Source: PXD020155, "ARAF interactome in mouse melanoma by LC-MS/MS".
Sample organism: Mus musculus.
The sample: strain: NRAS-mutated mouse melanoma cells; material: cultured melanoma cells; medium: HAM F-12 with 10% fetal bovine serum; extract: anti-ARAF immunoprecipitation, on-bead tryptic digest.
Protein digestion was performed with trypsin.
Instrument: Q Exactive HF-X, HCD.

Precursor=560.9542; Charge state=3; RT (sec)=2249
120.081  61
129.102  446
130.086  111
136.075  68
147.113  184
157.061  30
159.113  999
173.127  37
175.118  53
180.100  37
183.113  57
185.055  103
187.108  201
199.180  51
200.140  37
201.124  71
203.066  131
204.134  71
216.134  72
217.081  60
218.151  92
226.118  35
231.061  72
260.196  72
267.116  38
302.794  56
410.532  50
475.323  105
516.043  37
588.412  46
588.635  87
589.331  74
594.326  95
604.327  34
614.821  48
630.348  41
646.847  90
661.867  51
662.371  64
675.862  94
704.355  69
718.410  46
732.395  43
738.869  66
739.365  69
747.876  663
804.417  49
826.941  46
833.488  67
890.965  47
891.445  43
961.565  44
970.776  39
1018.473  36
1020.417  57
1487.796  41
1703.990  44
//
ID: SVSDDSEKNMISKLK
Certainty: very strong, 99%
Mods: none; Intensity explained: 69%; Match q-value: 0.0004; Observed mass: 1679.841 Da; Order not shown by the fragments: S1-V2, S6-K8, N9-M10, S12-K13
Peak assignments:
  129.102 y1-H2O
  130.086 y1-NH3
  147.113 y1
  159.113 a2
  173.127 int(IS-CO)
  183.113 int(IS-H2O)
  185.055 int(SD-H2O)
  187.108 b2
  201.124 int(IS)
  203.066 int(SD)
  216.134 int(SK)
  217.081 int(SE)
  231.061 int(DD)
  260.196 y2
  475.323 y4
  588.412 y5
  589.331 y10++
  646.847 y11++
  704.355 y12++
  738.869 y13-H2O++
  739.365 y13-NH3++
  747.876 y13++
  833.488 y7